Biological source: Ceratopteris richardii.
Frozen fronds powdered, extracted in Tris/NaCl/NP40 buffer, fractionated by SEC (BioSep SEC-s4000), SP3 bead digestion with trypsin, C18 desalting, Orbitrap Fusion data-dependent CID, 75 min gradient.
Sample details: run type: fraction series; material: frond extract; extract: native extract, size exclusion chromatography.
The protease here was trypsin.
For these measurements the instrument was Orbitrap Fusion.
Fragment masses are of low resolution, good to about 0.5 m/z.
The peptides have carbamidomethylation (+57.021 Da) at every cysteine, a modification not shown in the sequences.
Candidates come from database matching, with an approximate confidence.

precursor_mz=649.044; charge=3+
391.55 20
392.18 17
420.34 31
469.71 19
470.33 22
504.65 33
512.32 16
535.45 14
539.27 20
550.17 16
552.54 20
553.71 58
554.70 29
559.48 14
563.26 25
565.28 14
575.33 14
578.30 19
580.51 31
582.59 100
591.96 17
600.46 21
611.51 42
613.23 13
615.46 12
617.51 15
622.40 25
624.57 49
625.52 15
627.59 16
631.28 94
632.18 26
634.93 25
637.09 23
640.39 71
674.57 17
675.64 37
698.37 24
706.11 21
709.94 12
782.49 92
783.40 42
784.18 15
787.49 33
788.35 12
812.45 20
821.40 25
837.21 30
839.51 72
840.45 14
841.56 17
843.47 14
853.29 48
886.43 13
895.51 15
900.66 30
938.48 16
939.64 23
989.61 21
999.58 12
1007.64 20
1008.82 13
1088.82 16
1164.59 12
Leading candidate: ALGIETIPVLVGPFSYLR (0.60)
Measured neutral mass: 1944.110 Da
Ion assignments: 582.59 = b12²⁺ | 631.28 = b13²⁺ | 782.49 = y6 | 839.51 = y7 | 553.71 = b11²⁺ | 624.57 = y11²⁺ | 783.40 = y6 13C | 504.65 = b10²⁺ | 420.34 = y7²⁺ | 698.37 = b7 | 1007.64 = b10 | 938.48 = y8 | 840.45 = y7 13C | 1008.82 = b10 13C